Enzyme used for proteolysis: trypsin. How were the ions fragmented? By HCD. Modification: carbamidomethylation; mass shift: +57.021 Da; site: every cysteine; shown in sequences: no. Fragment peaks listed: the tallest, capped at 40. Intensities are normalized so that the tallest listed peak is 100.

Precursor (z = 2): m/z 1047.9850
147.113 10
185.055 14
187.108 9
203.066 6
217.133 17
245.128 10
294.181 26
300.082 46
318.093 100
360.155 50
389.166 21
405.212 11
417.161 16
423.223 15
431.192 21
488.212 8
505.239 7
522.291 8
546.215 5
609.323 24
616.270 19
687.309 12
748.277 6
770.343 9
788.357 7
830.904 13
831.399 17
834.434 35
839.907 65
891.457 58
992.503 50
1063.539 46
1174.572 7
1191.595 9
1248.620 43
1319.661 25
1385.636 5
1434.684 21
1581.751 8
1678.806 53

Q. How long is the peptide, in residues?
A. Number of residues: 21.

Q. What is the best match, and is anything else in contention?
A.
#1 DSDVPFDAGQATGPGASVEFK - almost certain

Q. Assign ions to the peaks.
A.
147.113: y1
185.055: b2-H2O
187.108: int SV
203.066: b2
217.133: int PF-CO
245.128: int PF
294.181: y2
300.082: b3-H2O
318.093: b3
360.155: int PFD
389.166: a4
405.212: y3-H2O
417.161: b4
423.223: y3
431.192: int PFDA
488.212: int PFDAG
522.291: y4
609.323: y5
616.270: int PFDAGQ
830.904: y17-H2O++
831.399: y17-NH3++
834.434: y8
839.907: y17++
891.457: y9
992.503: y10
1063.539: y11
1174.572: y12-NH3
1191.595: y12
1248.620: y13
1319.661: y14
1434.684: y15
1581.751: y16
1678.806: y17

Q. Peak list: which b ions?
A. b2, b3 and b4.

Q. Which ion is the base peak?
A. m/z 318.093 represents b3, namely the first 3 residues (DSD), charge 1+.